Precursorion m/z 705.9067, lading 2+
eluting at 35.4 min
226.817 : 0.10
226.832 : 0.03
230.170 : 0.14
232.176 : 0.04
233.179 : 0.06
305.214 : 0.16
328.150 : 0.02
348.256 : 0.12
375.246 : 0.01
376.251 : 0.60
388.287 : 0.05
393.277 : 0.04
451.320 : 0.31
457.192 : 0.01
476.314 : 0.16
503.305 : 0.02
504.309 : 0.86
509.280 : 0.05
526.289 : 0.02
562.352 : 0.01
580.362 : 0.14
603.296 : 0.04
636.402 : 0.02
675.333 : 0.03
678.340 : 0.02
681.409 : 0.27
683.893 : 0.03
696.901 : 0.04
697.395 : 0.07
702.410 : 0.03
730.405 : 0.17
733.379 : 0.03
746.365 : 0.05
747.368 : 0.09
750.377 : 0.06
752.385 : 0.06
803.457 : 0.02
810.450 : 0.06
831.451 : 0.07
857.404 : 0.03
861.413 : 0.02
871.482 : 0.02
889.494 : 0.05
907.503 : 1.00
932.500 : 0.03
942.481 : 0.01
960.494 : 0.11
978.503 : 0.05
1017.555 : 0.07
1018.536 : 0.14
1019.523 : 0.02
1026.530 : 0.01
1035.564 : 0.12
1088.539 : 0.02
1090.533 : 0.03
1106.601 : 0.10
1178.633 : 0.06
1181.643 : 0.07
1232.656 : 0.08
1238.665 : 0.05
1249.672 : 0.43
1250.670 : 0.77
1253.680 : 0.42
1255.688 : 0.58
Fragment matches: 451.320 y1 +K(+304.21), 580.362 y2 +E, 681.409 y3 +T, 810.450 y4 +E, 907.503 y5 +P, 1035.564 y6 +Q, 376.251 b1 +(+304.21)-A, 504.309 b2 +Q, 730.405 b4 +PE, 831.451 b5 +T, 960.494 b6 +E, 562.352 y2-18, 889.494 y5-18, 1017.555 y6-18, 1018.536 y6-17, 509.280 y6-18(2+), 942.481 b6-18, 348.256 a1, 476.314 a2, 702.410 a4, 803.457 a5, 932.500 a6, 696.901 parent-18(2+), 697.395 parent-17(2+), 328.150 internal PET, 457.192 internal PETE, 305.214 intact tag
Interpretation: (+304.21)-AQPETEK(+304.21) [99%]
Formula: C49[13C]14H105N11[15N]4O20; Theoretical neutral mass: 1409.8011 Da; Mass error: -1.6 ppm; Explained intensity: 56%; Backbone bonds with an ion: 6 of 6; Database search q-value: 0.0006; From protein: Uncharacterized protein (Bd0147, Q6MRE0); Residues: 302-308; Species: Bdellovibrio bacteriovorus; Neutral mass: 1409.799 Da

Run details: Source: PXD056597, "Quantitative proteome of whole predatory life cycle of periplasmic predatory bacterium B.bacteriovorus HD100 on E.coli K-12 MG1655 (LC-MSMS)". The sample was sourced from Bdellovibrio bacteriovorus HD100. The sample: strain: HD100 and K-12 MG1655; material: cell pellet; genotype: wild type; medium: Ca/HEPES buffer. Proteins were digested with trypsin. The mass spectrometer used for acquisition was Orbitrap Fusion Lumos.